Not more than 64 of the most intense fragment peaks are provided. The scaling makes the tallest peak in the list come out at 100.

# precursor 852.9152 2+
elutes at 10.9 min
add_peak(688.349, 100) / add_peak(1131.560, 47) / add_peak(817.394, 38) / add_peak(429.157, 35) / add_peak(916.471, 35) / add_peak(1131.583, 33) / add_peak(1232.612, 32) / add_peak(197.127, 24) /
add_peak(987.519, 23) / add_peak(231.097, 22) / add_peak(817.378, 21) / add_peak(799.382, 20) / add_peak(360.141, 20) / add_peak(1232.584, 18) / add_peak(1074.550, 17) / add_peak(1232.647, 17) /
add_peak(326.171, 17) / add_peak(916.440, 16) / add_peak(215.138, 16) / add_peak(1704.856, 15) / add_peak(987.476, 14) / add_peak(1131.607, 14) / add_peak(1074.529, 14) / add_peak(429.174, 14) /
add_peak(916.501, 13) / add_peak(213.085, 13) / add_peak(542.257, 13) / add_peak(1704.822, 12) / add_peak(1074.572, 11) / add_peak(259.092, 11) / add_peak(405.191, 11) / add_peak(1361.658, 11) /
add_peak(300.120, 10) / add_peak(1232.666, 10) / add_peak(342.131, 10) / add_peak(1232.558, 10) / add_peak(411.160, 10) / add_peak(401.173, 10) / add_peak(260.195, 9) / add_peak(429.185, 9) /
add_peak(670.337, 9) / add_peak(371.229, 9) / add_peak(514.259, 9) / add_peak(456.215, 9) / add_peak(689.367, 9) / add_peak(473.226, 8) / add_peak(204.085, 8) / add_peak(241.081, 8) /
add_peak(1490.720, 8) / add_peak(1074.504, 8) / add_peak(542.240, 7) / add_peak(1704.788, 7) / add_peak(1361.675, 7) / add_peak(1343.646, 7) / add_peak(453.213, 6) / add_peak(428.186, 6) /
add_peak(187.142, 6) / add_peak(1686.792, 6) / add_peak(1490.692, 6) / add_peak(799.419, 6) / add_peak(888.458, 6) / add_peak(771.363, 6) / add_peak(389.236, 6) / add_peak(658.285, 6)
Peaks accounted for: {"y2 +IK": 260.195, "y3 +E": 389.236, "y6 +PSD": 688.349, "y7 +E": 817.394, "y8 +V": 916.471, "y9 +A": 987.519, "y10 +S": 1074.529, "y11 +G": 1131.560, "y12 +T": 1232.612, "y13 +E": 1361.658, "y14 +E": 1490.692, "b2 +IT": 215.138, "b4 +EE": 473.226, "y3-H2O": 371.229, "y6-H2O": 670.337, "y7-H2O": 799.382, "y13-H2O": 1343.646, "b2-H2O": 197.127, "b3-H2O": 326.171, "b8-H2O": 771.363, "a2": 187.142, "precursor": 1704.822, "int TE": 231.097, "int EE-H2O": 241.081, "int EE": 259.092, "int PSD": 300.120, "int TEE-H2O": 342.131, "int TEE": 360.141}
First choice: ITEETGSAVEPSDEIK [99%]
Modified residues: none; Chemical formula: C71H117N17O31; Calculated monoisotopic mass: 1703.8101 Da; Precursor error: +3.3 ppm; Cleavages seen: 11 of 15; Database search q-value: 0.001; Source protein: DENN domain-containing protein 4C (DENND4C, Q5VZ89); Protein's organism: Homo sapiens; Precursor neutral mass: 1703.816 Da; Order not fixed by the main ion series: I1-T2, P11-D13, I15-K16

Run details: Material from Homo sapiens was analysed. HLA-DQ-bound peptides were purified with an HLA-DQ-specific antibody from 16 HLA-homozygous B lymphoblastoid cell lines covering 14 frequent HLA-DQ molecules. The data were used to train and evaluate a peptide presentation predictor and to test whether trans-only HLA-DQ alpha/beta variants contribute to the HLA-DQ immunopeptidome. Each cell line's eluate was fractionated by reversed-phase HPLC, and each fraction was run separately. Experimental condition: run type: fraction series; strain: IHW09090; material: HLA-homozygous B lymphoblastoid cells; medium: RPMI with 15% fetal bovine serum and sodium pyruvate; extract: HLA-DQ-bound peptides (SPVL3 antibody affinity eluate); fraction: RP-HPLC fraction 17. Digestion protocol: none (no protease). The experiment used TripleTOF 5600 as its mass spectrometer.